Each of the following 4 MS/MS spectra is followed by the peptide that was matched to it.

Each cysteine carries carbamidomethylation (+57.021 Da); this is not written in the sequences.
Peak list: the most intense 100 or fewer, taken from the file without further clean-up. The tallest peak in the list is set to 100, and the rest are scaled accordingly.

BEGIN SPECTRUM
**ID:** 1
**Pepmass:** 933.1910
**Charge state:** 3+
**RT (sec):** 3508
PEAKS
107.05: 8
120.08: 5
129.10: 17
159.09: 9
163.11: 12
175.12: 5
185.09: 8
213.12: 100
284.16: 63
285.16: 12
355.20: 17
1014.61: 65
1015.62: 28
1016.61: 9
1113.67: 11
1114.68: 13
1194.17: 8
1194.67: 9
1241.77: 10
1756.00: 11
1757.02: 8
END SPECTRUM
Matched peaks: 175.12 y1 +R, 1014.61 y9, 1113.67 y10 +V, 1241.77 y11 +K, 213.12 b2 +(ac)-AV, 284.16 b3 +A, 355.20 b4 +A, 185.09 int PS, 120.08 imm(F), 159.09 imm(W), 285.16 b3 13C, 1015.62 y9 13C, 1016.61 y9 13C2, 1114.68 y10 13C
Candidates, best first:
1) (ac)-AVAAGPSFWLGNETLKVPLALFALNR (very likely)
Molecular formula: C132H205N33O34; Bond coverage: 7 of 25; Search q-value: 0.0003; Organism: Equus caballus

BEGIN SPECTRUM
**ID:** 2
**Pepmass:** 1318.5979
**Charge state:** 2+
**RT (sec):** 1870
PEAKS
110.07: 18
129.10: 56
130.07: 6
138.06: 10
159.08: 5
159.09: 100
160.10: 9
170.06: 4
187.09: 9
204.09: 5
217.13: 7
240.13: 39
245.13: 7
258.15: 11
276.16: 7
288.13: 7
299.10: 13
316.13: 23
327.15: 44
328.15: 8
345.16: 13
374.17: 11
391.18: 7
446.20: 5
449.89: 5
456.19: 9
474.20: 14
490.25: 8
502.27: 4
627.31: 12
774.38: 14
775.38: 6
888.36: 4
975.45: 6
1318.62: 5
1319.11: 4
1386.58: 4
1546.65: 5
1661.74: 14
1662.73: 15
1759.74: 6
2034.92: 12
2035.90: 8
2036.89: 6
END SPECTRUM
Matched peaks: 276.16 y2 +EK, 391.18 y3 +D, 490.25 y4 +V, 627.31 y5 +H, 774.38 y6 +F, 1661.74 y14, 2034.92 y17 +PFE, 159.08 b2 +GT, 345.16 b3 +W, 474.20 b4 +E, 975.45 b8, 129.10 y1-H2O, 258.15 y2-H2O, 1546.65 y13-H2O, 327.15 b3-H2O, 456.19 b4-H2O, 446.20 a4, 217.13 int PF-CO, 245.13 int PF, 288.13 int TW, 316.13 int WE, 374.17 int PFE, 502.27 int EKPF, 110.07 imm(H), 159.09 imm(W), 160.10 imm(W) 13C, 328.15 b3-H2O 13C, 775.38 y6 13C, 1662.73 y14 13C
Candidates, best first:
1) GTWEKPFEPESTTEQDFHVDEK (very likely)
Molecular formula: C117H166N28O42; Bond coverage: 10 of 21; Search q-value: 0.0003; Organism: Equus caballus

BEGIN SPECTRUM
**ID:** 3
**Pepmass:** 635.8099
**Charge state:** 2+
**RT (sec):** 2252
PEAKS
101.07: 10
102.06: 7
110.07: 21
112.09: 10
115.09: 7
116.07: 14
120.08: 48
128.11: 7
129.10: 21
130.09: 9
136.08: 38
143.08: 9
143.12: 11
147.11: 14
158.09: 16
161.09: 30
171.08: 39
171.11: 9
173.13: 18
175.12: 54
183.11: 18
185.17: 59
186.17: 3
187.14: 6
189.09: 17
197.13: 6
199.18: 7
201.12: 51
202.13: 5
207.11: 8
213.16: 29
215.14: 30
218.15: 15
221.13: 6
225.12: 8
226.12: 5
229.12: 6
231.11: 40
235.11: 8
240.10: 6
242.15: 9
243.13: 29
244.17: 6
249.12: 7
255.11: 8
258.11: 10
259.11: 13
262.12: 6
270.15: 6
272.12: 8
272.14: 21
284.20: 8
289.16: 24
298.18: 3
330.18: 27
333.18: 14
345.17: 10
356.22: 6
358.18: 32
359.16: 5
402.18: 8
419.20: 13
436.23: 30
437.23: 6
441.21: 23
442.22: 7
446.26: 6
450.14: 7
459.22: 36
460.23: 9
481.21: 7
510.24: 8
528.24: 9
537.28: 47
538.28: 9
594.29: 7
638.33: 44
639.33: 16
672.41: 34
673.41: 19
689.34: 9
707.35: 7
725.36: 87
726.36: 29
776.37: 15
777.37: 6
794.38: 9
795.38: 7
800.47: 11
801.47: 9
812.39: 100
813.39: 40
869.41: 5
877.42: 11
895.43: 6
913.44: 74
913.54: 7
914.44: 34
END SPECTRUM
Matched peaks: 175.12 y1 +R, 289.16 y2 +N, 436.23 y3 +F, 537.28 y4 +T, 638.33 y5 +T, 725.36 y6 +S, 812.39 y7 +S, 913.44 y8 +T, 259.11 b2 +(pyro)-QF, 358.18 b3 +V, 459.22 b4 +T, 158.09 y1-NH3, 272.14 y2-NH3, 419.20 y3-NH3, 707.35 y6-H2O, 794.38 y7-H2O, 895.43 y8-H2O, 441.21 b4-H2O, 528.24 b5-H2O, 231.11 a2, 330.18 a3, 161.09 int TS-CO, 171.08 int TS-H2O, 173.13 int VT-CO, 183.11 int VT-H2O, 189.09 int TS, 201.12 int VT, 221.13 int TF-CO, 249.12 int TF, 262.12 int FN, 101.07 imm(Q), 112.09 imm(R-NH3), 120.08 imm(F), 202.13 int VT 13C, 437.23 y3 13C, 442.22 b4-H2O 13C, 460.23 b4 13C, 538.28 y4 13C, 639.33 y5 13C, 726.36 y6 13C, 795.38 y7-H2O 13C, 813.39 y7 13C, 914.44 y8 13C
Candidates, best first:
1) (pyro)-QFVTSSTTFNR (near certain)
Molecular formula: C56H83N15O19; Bond coverage: 9 of 10; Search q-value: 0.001

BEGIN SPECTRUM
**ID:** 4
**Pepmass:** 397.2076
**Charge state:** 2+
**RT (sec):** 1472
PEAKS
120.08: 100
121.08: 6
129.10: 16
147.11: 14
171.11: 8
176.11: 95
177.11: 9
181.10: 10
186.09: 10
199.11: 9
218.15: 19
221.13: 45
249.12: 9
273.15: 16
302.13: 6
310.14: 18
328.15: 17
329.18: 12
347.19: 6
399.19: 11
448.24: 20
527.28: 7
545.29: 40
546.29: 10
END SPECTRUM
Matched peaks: 147.11 y1 +K, 218.15 y2 +A, 347.19 y3 +E, 448.24 y4 +T, 545.29 y5 +P, 273.15 y5++, 249.12 b2 +FT, 129.10 y1-H2O, 329.18 y3-H2O, 527.28 y5-H2O, 221.13 a2, 171.11 int TP-CO, 181.10 int TP-H2O, 199.11 int TP, 302.13 int TEA, 310.14 int PTE-H2O, 328.15 int PTE, 399.19 int PTEA, 120.08 imm(F), 121.08 imm(F) 13C, 546.29 y5 13C
Candidates, best first:
1) FTPTEAK (near certain)
Molecular formula: C36H56N8O12; Bond coverage: 5 of 6; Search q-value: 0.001; Organism: Equus caballus

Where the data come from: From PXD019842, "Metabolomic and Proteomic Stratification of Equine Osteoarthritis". Organism(s): Equus caballus. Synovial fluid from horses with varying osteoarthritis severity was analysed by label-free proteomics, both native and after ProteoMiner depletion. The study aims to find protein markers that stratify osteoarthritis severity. The proteins underwent trypsin digestion. The spectra were recorded on Q Exactive.